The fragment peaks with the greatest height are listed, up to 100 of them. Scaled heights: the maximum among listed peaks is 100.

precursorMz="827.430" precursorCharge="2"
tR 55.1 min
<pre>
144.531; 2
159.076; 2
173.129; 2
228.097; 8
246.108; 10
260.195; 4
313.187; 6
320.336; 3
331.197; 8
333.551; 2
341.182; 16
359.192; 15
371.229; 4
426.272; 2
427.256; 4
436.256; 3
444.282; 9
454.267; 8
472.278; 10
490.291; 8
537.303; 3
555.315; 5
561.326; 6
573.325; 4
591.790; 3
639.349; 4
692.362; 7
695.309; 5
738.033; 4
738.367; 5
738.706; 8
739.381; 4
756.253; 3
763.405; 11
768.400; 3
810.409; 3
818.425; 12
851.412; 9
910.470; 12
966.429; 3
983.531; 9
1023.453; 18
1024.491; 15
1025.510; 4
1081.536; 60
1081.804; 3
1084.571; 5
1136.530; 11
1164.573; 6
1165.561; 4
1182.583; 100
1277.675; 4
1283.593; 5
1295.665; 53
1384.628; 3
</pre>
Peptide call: TGSILTGNFAMATQ[Deamidated]IK
Probability: 95%
Modified residues: deamidation on Q14
Calculated mass: 1652.8444 Da
Intensity explained: 73%
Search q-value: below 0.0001
Protein match: D-alanyl-D-alanine carboxypeptidase (FEAC_08450, A0A0D8FWD0)
Organism: Ferrimicrobium acidiphilum
Observed mass: 1652.845 Da
Order taken from the database: T1-G2, G7-N8, T13-Q14, I15-K16
What each peak is: 1182.58 is y11, 1081.54 is y10, 1295.67 is y12, 341.18 is b4-H2O, 359.19 is b4, 910.47 is y8, 818.43 is p-H2O^2, 763.41 is y7, 472.28 is b5, 246.11 is b3, 444.28 is a5, 228.10 is b3-H2O, 454.27 is b5-H2O, 490.29 is y4, 331.20 is a4, 692.36 is y6, 561.33 is y5, 1164.57 is b12, 555.32 is b6-H2O, 573.33 is b6, 739.38 is y14-H2O^2, 260.20 is y2, 1165.56 is y11-NH3, 371.23 is y3-H2O, 768.40 is y15-NH3^2, 591.79 is y11^2, 159.08 is b2

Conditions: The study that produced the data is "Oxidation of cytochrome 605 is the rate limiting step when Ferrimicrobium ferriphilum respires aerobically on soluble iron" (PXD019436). Derived from Ferrimicrobium acidiphilum DSM 19497. Recorded for this sample: strain: DSM 19497; material: cells. The proteins had been digested by trypsin. Mass spectrometer: Orbitrap Fusion. Fragmentation method: HCD.